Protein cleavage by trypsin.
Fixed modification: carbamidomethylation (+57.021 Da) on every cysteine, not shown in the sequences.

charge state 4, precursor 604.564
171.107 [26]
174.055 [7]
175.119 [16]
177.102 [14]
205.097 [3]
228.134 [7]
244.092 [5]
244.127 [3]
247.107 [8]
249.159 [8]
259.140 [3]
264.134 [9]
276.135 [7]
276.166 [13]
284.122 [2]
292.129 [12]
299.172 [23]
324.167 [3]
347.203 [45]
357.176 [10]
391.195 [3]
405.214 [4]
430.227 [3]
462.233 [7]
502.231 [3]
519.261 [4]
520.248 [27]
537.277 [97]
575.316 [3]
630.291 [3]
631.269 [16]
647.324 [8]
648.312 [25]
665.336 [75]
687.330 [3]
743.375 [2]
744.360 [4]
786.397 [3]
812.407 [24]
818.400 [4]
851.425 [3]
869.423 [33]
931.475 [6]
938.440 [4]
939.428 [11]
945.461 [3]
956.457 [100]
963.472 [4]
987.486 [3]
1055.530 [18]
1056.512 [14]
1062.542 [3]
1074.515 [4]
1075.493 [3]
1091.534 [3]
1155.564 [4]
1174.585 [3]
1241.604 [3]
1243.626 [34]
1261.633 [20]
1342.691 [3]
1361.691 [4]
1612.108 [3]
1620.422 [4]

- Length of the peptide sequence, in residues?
  The peptide is 21 residues long.

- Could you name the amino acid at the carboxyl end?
  Arginine, written R.

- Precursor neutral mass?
  Multiplying (m/z − 1.00728) by 4 gives a neutral mass of 2414.227 Da.

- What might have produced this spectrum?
  AVQYLNEIKDSVVSGFQW[Trp->Kynurenin]ATR, probability 90%

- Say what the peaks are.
  175.119: y1, 177.102: internal GF-CO, 205.097: internal GF, 228.134: internal VQ, 244.092: internal NE, 244.127: internal KD, 259.140: y2-NH3, 264.134: internal QY-CO, 276.135: internal FQ, 276.166: y2, 292.129: internal QY, 299.172: b3, 324.167: y5-H2O(2+), 347.203: y3, 357.176: internal LNE, 391.195: internal VQY, 405.214: internal QYL, 430.227: internal KDSV, 462.233: b4, 519.261: y4-H2O, 520.248: y4-NH3, 537.277: y4, 575.316: b5, 647.324: y5-H2O, 648.312: y5-NH3, 665.336: y5, 812.407: y6, 818.400: b7, 869.423: y7, 931.475: b8, 938.440: y8-H2O, 939.428: y8-NH3, 956.457: y8, 1055.530: y9, 1243.626: b11-H2O, 1261.633: b11, 1342.691: b12-H2O